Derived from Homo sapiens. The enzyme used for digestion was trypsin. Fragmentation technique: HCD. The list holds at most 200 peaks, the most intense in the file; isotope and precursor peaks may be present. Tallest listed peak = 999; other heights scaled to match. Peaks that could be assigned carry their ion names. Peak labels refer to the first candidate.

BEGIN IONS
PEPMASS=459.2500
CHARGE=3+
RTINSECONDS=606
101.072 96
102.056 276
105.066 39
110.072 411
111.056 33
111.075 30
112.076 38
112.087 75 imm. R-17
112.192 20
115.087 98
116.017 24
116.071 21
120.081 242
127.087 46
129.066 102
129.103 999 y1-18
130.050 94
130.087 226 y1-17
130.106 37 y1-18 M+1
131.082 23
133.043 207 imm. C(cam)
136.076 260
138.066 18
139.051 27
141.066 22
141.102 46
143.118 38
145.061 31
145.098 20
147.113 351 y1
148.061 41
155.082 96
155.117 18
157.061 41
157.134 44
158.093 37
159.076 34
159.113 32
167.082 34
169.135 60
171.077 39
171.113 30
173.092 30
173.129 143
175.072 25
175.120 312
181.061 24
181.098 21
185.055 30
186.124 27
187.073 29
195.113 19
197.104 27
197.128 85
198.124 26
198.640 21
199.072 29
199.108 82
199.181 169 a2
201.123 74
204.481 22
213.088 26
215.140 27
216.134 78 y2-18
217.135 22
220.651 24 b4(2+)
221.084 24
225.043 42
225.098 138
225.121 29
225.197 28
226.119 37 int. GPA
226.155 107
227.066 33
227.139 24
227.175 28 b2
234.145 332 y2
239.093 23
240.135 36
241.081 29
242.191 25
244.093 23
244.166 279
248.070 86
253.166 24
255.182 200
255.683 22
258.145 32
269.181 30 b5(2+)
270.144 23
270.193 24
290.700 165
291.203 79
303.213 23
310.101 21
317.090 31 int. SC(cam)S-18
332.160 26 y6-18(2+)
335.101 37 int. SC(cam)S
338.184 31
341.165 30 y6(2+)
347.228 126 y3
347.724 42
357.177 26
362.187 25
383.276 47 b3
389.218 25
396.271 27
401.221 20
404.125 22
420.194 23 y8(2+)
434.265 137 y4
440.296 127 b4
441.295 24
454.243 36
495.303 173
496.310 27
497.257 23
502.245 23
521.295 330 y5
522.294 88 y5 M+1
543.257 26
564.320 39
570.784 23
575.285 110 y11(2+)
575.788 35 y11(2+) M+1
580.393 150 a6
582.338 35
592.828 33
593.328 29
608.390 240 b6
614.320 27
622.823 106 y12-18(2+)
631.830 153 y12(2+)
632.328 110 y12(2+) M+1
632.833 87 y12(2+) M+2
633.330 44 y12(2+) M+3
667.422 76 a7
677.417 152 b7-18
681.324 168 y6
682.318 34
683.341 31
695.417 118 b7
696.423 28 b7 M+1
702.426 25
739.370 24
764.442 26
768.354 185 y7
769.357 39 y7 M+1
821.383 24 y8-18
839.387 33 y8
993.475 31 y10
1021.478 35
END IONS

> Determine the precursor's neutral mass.
Taking the proton mass 1.00728 off the m/z and then multiplying by 3 gives 1374.728 Da.

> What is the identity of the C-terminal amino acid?
K = lysine.

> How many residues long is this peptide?
Number of residues: 13.

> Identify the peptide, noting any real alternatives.
LIRGPASC(cam)SSLSK
Certainty: secure

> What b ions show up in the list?
b2, b3, b4, b5, b6 and b7.

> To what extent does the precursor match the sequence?
The calculated value is m/z 459.2503, and the resulting error is -0.6 ppm.

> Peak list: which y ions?
y1, y2, y3, y4, y5, y6, y7, y8, y10, y11 and y12.

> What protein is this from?
Rho guanine nucleotide exchange factor 6 (ARHGEF6, Q15052), residues 546 to 558.